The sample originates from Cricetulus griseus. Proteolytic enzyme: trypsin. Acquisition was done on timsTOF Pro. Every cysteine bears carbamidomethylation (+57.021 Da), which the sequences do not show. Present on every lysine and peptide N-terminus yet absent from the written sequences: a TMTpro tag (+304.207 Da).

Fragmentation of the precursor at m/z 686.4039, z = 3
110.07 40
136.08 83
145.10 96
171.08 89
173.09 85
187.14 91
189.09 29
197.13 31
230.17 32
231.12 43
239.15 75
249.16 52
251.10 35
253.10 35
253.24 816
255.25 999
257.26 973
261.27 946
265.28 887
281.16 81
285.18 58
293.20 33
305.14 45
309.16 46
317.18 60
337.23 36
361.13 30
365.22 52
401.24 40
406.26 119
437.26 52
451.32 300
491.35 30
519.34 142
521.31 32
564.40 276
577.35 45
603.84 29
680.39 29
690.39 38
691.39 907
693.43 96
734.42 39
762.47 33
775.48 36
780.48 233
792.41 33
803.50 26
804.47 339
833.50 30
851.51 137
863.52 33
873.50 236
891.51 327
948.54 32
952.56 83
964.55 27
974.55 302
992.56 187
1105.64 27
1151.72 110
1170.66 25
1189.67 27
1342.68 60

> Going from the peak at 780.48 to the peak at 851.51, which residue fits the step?
Here the gap is 71.03, a match for alanine (A) with its residue mass of 71.04.

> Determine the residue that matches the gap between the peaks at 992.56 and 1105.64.
A residue mass of 113.08, that of leucine or isoleucine (L/I), matches the observed gap of 113.08.

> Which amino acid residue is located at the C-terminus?
It is lysine (K).

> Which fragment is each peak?
451.32 y1 +K, 564.40 y2 +I, 780.48 y4 +SE, 851.51 y5 +A, 952.56 y6 +T, 406.26 b1 +T, 519.34 b2 +I, 691.39 b4 +GD, 804.47 b5 +L, 891.51 b6 +S, 992.56 b7 +T, 1105.64 b8 +L, 762.47 y4-H2O, 833.50 y5-H2O, 873.50 b6-H2O, 974.55 b7-H2O, 491.35 a2, 863.52 a6, 680.39 p-H2O³⁺

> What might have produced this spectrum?
TIGDLSTLTASEIK (99%)

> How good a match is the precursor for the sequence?
The computed m/z is 686.4044; the error is therefore -0.7 ppm.

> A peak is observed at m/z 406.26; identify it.
At m/z 406.26: b1, corresponding to the first residue (T), charge 1+.